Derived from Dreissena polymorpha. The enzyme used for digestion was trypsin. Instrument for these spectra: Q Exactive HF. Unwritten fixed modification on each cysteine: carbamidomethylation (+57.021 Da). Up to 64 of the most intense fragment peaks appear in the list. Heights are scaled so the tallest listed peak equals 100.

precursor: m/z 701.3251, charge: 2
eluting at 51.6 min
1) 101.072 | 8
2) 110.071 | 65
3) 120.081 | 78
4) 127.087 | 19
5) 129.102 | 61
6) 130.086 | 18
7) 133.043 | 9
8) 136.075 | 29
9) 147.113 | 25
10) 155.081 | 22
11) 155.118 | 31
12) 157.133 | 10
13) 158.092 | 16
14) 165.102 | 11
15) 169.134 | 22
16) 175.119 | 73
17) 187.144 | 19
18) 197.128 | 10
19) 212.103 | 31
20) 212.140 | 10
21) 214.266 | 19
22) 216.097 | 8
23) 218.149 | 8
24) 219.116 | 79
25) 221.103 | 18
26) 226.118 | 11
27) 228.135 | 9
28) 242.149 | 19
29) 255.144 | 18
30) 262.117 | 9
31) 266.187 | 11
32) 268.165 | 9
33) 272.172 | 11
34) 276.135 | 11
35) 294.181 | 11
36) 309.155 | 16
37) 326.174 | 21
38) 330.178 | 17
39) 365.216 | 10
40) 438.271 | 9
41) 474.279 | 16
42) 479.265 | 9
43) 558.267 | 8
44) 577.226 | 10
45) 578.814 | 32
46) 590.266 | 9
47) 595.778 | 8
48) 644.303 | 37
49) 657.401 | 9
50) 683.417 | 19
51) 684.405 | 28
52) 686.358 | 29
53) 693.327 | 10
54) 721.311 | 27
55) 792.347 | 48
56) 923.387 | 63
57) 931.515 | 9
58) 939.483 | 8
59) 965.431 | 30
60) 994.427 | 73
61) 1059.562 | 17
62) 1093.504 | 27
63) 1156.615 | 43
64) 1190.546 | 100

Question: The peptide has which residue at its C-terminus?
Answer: Residue: arginine (R).

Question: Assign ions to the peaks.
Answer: y1 +R at 175.119, y2 +P at 272.172, y5 +CSA at 590.266, y6 +M at 721.311, y7 +A at 792.347, y8 +M at 923.387, y9 +A at 994.427, y10 +V at 1093.504, y11 +P at 1190.546, y11(2+) at 595.778, y12(2+) +P at 644.303, b3 +GGP at 212.103, b4 +P at 309.155, b6 +VA at 479.265, y1-NH3 at 158.092, y2-NH3 at 255.144, internal-PVA at 268.165, internal-PPV at 294.181, internal-PPVA at 365.216, immonium C(cam) at 133.043

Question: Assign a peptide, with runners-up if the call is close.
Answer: GGPPVAMAMCSAPR, probability 0.99